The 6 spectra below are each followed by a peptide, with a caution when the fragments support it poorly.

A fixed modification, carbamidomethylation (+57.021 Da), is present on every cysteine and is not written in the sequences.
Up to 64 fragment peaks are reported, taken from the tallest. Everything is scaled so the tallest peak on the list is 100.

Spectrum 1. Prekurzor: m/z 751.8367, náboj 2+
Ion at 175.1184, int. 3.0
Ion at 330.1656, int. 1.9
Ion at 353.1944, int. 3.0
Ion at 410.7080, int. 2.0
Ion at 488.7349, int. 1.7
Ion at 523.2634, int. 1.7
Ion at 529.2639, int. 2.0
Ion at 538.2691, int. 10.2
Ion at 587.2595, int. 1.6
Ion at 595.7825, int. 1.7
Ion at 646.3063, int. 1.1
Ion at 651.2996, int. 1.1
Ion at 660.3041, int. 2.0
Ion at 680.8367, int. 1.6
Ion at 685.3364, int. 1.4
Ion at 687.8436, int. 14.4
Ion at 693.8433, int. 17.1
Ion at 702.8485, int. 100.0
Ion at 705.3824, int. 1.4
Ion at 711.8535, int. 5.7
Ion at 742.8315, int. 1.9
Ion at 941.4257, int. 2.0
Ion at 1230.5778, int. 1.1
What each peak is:
mz,ion
175.1184,y1
330.1656,b3
410.7080,y6^2
488.7349,y8-H3PO4^2
538.2691,y9-H3PO4^2
587.2595,y9^2
595.7825,y10-H3PO4^2
646.3063,y11-H3PO4^2
702.8485,prec-H3PO4^2
705.3824,y5
742.8315,prec-H2O^2
1230.5778,b11-H3PO4
Candidates, best first: {"ITDVSS[+79.9663]DRCTIR": "55%", "ITDVS[+79.9663]SDRCTIR": "45%"}
Localization is not certain.

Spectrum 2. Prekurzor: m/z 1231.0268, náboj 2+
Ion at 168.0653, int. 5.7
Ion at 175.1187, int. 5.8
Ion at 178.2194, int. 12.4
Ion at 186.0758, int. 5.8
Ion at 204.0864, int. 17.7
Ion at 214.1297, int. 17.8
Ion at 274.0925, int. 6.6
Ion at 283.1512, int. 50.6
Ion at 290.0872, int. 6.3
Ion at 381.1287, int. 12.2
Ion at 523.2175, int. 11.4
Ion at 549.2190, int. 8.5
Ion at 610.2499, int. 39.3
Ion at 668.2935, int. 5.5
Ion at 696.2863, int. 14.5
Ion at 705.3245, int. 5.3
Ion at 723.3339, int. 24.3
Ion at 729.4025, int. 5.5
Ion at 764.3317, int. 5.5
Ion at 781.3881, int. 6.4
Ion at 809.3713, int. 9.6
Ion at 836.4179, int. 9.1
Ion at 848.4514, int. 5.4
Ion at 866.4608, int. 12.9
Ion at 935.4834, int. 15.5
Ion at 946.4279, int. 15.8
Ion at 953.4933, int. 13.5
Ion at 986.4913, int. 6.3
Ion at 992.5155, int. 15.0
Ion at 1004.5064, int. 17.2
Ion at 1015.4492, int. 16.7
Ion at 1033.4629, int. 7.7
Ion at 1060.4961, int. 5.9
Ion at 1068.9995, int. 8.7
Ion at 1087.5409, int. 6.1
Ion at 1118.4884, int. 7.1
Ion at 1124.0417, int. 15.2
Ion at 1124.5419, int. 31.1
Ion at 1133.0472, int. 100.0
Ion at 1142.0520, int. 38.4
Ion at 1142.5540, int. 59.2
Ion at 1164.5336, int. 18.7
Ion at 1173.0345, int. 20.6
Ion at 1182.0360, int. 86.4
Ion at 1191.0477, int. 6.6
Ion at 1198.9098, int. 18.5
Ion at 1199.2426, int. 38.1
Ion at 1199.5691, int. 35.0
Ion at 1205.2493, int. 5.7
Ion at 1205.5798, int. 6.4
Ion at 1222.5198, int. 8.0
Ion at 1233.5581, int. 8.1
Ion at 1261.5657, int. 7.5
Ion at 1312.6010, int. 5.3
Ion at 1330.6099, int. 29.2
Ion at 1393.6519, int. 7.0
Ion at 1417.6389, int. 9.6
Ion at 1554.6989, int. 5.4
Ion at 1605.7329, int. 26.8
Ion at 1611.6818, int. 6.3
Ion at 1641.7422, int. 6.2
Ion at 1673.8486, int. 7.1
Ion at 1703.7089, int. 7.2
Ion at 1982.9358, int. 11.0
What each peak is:
mz,ion
214.1297,b2
283.1512,b3-H3PO4
381.1287,b3
523.2175,y4
549.2190,b5
610.2499,y5
668.2935,a6
696.2863,b6
705.3245,y6-H2O
723.3339,y6
764.3317,b14-H3PO4^2
809.3713,b7
836.4179,y7
848.4514,b8-H3PO4
935.4834,b9-H3PO4
946.4279,b8
986.4913,y9-H2O
1004.5064,y9
1015.4492,b9-H2O
1033.4629,b9
1164.5336,y10
1182.0360,prec-H3PO4^2
1222.5198,prec-NH3^2
1233.5581,y11-H3PO4
1330.6099,y12-H3PO4
1417.6389,y13-H3PO4
1554.6989,y14-H3PO4
1982.9358,y18-H3PO4
Candidates, best first: {"RGS[+79.9663]PAFLHSPS[+79.9663]CPAIISCSEK": "99%"}
Formula: C98H159N29O37P2S2 | Backbone bonds with an ion: 13 of 20

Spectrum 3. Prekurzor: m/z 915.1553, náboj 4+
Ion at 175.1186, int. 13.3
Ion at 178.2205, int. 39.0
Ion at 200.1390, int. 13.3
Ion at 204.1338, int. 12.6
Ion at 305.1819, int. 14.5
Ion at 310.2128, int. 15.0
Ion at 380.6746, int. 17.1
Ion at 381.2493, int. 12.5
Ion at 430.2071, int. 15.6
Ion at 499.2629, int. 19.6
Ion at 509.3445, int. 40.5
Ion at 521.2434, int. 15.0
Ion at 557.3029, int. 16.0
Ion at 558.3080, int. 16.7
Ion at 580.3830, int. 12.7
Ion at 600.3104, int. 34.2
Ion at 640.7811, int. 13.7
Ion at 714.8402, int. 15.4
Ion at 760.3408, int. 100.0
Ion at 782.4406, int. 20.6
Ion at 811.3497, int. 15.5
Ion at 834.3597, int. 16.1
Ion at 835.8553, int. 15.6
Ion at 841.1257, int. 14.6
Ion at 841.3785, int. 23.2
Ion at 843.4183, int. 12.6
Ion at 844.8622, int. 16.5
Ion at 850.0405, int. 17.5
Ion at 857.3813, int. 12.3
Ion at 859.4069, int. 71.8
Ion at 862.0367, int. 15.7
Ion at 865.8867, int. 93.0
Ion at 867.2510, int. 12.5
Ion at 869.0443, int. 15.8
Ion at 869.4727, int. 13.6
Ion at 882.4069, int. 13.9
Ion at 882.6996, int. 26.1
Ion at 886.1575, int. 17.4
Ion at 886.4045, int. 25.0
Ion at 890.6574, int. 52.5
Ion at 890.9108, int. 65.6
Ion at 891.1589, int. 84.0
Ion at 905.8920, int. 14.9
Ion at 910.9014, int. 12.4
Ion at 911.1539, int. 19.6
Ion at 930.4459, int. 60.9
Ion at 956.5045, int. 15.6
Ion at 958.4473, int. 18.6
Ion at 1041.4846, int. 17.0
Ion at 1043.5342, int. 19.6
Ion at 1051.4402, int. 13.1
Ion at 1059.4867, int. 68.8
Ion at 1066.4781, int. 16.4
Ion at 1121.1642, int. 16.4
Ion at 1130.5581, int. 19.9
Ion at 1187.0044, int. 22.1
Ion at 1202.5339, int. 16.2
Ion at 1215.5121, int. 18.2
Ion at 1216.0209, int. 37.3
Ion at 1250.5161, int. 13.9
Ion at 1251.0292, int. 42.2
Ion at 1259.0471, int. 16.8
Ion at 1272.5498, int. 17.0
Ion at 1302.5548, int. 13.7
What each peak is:
mz,ion
200.1390,b2
204.1338,y2
305.1819,y3
310.2128,int(PLV)
380.6746,y7^2
381.2493,int(APLV)
430.2071,y8^2
499.2629,y5
509.3445,b5
521.2434,y10-H2O^2
580.3830,b6
600.3104,y6
714.8402,y15^2
760.3408,y7
782.4406,b8
843.4183,y17^2
859.4069,y8
869.4727,b9
890.6574,prec-H3PO4^4
890.9108,prec-H3PO4^4 isotope
891.1589,prec-H3PO4^4 2nd isotope
910.9014,prec-NH3^4
911.1539,prec-NH3^4 isotope
930.4459,y9
956.5045,b10
958.4473,y19^2
1041.4846,y10-H2O
1043.5342,b11
1059.4867,y10
1066.4781,y21^2
1130.5581,b12
1187.0044,y24-H3PO4^2
1215.5121,y25-H3PO4^2
1216.0209,y25-H3PO4^2 isotope
1250.5161,b26^2
1259.0471,y26-H3PO4^2
1302.5548,y27-H3PO4^2
Candidates, best first: {"KAPLVASDSSSSGGS[+79.9663]DSEDDEKAAGAVEAVCTGHTGK": "60%", "KAPLVASDSSSSGGSDS[+79.9663]EDDEKAAGAVEAVCTGHTGK": "20%", "KAPLVASDSSSS[+79.9663]GGSDSEDDEKAAGAVEAVCTGHTGK": "15%"}
Localization is not certain.

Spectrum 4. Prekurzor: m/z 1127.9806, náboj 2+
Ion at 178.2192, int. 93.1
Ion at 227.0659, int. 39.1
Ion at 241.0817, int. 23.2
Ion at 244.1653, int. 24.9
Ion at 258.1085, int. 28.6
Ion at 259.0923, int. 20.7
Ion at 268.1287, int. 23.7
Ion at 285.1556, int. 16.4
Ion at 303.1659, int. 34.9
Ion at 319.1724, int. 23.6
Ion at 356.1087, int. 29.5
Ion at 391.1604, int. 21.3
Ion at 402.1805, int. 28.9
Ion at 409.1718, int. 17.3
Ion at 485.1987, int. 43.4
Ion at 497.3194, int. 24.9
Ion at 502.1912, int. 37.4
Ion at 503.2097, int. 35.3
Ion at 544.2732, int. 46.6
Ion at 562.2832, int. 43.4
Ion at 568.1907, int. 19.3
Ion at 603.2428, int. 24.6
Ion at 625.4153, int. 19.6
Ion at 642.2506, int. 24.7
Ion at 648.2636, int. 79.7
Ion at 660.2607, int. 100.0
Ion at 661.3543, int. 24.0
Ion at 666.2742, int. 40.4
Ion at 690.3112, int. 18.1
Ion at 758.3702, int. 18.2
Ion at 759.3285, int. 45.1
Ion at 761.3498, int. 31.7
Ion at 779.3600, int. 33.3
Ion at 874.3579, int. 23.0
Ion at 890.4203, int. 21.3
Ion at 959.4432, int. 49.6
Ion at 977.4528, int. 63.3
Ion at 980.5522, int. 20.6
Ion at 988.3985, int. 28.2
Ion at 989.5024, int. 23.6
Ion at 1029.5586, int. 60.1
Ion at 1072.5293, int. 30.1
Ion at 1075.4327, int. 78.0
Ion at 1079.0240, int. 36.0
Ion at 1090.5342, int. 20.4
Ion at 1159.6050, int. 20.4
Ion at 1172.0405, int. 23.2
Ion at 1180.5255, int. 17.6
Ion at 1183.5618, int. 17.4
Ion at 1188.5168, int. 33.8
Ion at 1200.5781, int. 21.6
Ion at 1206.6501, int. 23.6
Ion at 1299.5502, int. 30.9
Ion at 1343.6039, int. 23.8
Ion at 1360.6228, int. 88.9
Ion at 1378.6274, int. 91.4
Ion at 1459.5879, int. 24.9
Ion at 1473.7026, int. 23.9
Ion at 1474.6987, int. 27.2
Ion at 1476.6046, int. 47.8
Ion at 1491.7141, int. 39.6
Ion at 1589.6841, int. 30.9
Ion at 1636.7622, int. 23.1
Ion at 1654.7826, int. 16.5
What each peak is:
mz,ion
258.1085,b3
303.1659,y3-H3PO4
402.1805,int(ICQ)
409.1718,int(SGTY)
485.1987,b6-H2O
502.1912,y4
503.2097,b6
562.2832,y6-H3PO4
603.2428,y5
642.2506,y6-H2O
648.2636,b7-H2O
660.2607,y6
661.3543,y7-H3PO4
666.2742,b7
759.3285,y7
761.3498,b8-H2O
779.3600,b8
874.3579,y8
890.4203,y9-H3PO4
977.4528,y10-H3PO4
988.3985,y9
1075.4327,y10
1090.5342,y11-H3PO4
1180.5255,b11
1188.5168,y11
1299.5502,y12-NH3
1378.6274,y13-H3PO4
1459.5879,y13-NH3
1476.6046,y13
1491.7141,y14-H3PO4
1589.6841,y14
1654.7826,y15-H3PO4
Candidates, best first: {"AADSGTYICQLSNDVGTTSS[+79.9663]K": "65%", "AADSGTYICQLSNDVGTTS[+79.9663]SK": "30%"}
Localization is not certain.

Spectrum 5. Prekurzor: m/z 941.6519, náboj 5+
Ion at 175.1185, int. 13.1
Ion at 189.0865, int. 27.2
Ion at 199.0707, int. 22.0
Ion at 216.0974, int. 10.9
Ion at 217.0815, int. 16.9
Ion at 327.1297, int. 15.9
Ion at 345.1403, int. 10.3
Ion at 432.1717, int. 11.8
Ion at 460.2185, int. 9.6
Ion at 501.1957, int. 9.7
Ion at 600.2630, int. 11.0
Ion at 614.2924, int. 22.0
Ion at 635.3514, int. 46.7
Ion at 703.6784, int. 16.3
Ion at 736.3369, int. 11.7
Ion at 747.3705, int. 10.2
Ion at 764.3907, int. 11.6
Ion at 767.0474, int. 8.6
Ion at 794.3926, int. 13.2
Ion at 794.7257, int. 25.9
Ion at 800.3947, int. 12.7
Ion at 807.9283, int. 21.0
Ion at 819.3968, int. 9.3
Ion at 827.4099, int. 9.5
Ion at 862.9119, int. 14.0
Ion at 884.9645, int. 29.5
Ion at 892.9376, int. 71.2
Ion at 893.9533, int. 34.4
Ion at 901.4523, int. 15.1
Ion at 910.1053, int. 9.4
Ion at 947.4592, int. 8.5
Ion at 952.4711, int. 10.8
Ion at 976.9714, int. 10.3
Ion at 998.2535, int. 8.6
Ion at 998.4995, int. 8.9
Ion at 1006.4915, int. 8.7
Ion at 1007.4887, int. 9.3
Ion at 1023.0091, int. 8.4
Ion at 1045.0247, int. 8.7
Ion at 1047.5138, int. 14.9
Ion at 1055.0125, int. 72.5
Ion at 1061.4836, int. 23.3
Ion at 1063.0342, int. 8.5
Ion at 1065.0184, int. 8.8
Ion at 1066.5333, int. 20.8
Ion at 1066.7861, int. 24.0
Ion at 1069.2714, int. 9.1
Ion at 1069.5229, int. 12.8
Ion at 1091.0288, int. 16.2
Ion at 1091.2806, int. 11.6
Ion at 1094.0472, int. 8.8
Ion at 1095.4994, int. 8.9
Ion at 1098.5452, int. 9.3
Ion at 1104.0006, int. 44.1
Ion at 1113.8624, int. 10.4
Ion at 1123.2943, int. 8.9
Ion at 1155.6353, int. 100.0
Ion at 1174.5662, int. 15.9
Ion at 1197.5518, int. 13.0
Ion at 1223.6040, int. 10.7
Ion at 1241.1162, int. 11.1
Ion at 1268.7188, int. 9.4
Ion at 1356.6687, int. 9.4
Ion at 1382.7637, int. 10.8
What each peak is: none made
Candidates, best first: unassigned

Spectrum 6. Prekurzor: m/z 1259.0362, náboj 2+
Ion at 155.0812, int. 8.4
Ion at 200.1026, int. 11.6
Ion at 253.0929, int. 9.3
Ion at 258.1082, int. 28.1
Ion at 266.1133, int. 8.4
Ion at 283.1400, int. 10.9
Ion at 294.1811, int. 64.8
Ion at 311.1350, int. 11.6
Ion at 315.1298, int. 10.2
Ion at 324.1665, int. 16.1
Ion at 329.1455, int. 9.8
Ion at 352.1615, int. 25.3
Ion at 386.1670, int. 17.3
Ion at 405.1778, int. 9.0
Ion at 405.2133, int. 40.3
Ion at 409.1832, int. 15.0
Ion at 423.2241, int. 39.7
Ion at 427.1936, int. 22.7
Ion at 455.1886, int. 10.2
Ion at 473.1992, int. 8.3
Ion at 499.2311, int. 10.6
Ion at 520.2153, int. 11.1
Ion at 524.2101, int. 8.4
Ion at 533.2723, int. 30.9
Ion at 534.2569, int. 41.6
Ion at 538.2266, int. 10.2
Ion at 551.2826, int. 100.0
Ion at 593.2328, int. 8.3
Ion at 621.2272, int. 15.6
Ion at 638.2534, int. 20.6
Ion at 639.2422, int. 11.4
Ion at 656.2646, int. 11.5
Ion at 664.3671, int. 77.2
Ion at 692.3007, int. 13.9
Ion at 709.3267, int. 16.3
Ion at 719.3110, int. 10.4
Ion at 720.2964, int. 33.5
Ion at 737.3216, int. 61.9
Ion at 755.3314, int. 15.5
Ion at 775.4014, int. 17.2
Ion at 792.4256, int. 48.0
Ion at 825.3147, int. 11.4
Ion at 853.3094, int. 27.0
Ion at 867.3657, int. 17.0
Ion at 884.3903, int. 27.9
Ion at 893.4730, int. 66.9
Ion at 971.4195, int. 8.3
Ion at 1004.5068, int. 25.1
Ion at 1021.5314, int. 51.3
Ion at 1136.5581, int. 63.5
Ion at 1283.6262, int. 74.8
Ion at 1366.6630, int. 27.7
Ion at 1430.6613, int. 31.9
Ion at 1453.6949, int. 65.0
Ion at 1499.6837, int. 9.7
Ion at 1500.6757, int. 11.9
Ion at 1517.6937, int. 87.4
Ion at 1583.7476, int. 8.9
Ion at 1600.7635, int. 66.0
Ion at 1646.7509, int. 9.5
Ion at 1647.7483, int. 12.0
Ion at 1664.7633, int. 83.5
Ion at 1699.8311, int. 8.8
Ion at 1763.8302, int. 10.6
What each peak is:
mz,ion
200.1026,b3
258.1082,int(QE)
294.1811,y2
311.1350,b4-H2O
315.1298,int(GAEG)
329.1455,b4
386.1670,b5
405.1778,int(QEF)
405.2133,y3-H2O
423.2241,y3
455.1886,b6-H2O
473.1992,b6
533.2723,y4-H2O
534.2569,y4-NH3
551.2826,y4
656.2646,b8-H3PO4
664.3671,y5
755.3314,b9-H3PO4
775.4014,y6-NH3
792.4256,y6
825.3147,a9
853.3094,b9
893.4730,y7
1004.5068,y8-NH3
1021.5314,y8
1136.5581,y9
1283.6262,y10
1366.6630,y11-CH4SO
1430.6613,y11
1453.6949,y12-CH4SO
1499.6837,y12-H2O
1500.6757,y12-NH3
1517.6937,y12
1600.7635,y13-CH4SO
1646.7509,y13-H2O
1647.7483,y13-NH3
1664.7633,y13
1699.8311,y14-CH4SO
1763.8302,y14
Candidates, best first: {"AGAEGSS[+79.9663]NVFSM[+15.9949]FDQTQIQEFK": "80%", "AGAEGS[+79.9663]SNVFSM[+15.9949]FDQTQIQEFK": "20%"}
Localization is not certain.

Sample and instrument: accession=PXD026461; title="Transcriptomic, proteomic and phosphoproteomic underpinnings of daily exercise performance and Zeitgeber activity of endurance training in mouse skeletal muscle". The material is from Mus musculus.